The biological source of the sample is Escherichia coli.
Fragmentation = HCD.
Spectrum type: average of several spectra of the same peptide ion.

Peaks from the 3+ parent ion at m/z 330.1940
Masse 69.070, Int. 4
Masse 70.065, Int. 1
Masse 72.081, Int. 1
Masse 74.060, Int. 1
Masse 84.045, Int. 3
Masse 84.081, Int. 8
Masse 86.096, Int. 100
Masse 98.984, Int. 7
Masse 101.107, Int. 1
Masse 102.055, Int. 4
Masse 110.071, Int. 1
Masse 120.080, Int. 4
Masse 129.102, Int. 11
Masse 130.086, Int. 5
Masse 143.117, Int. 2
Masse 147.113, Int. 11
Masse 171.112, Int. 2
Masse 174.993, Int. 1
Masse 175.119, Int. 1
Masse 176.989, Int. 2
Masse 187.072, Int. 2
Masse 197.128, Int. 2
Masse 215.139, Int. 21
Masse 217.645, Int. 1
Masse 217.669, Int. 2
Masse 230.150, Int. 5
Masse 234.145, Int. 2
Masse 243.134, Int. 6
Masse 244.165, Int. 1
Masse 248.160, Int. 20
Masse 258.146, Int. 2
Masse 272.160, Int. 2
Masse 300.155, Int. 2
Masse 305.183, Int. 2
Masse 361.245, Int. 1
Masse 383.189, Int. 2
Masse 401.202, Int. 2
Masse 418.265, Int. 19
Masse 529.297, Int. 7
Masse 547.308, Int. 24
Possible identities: {"KEIAEIASK": 0.99}
Elemental formula: C43H77N11O15; Bonds covered: 6 of 8
Peaks accounted for: 147.113 y1 +K, 74.060 y1^2, 234.145 y2 +S, 305.183 y3 +A, 418.265 y4 +I, 547.308 y5 +E, 258.146 b2 +KE, 129.102 y1-H2O, 130.086 y1-NH3, 529.297 y5-H2O, 101.107 a1, 230.150 a2, 215.139 internal EI-CO, 243.134 internal EI, 272.160 internal IAS, 401.202 internal EIAS, 84.045 E-H2O immonium, 84.081 K-NH3 immonium, 86.096 L/I immonium, 102.055 E immonium